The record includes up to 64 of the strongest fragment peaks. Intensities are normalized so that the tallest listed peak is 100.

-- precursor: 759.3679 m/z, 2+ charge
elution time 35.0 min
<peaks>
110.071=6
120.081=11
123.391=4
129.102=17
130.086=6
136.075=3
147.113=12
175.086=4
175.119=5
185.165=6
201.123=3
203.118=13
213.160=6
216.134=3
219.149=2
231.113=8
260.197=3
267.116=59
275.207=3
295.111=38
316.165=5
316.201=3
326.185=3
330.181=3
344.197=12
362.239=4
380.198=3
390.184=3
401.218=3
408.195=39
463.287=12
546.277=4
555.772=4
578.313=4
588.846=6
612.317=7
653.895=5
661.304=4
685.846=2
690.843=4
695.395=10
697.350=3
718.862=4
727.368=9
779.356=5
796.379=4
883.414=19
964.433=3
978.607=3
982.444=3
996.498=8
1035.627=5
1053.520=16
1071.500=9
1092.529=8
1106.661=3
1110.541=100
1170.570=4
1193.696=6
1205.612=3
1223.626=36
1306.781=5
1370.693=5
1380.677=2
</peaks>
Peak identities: 147.113 = y1, 275.207 = y2, 362.239 = y3, 463.287 = y4, 578.313 = y5, 796.379 = y6, 883.414 = y7, 996.498 = y8, 1053.520 = y9, 1110.541 = y10, 555.772 = y10²⁺, 1223.626 = y11, 612.317 = y11²⁺, 1370.693 = y12, 685.846 = y12²⁺, 295.111 = b2, 408.195 = b3, 129.102 = y1-H2O, 130.086 = y1-NH3, 779.356 = y6-NH3, 1092.529 = y10-H2O, 1205.612 = y11-H2O, 231.113 = b2-CH4SO, 344.197 = b3-CH4SO, 390.184 = b3-H2O, 401.218 = b4-CH4SO, 267.116 = a2, 380.198 = a3, 727.368 = precursor-CH4SO²⁺, 201.123 = int LS, 216.134 = int SK, 120.081 = immonium F
Ranking:
- M(+15.99)FIGGLSW(+31.99)DTSKK	90%
Error: -1.3 ppm
Matched intensity: 75%
Protein's organism: Homo sapiens
Order not shown by the fragments: none

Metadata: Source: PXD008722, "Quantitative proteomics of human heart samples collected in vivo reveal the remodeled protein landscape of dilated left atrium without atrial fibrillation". The origin of the sample is Homo sapiens. Recorded for this sample: material: right atrium biopsy; clinical group: mitral valve regurgitation; fraction: 6. The proteins underwent trypsin digestion. MS2 spectra: HCD, acquired on Q Exactive.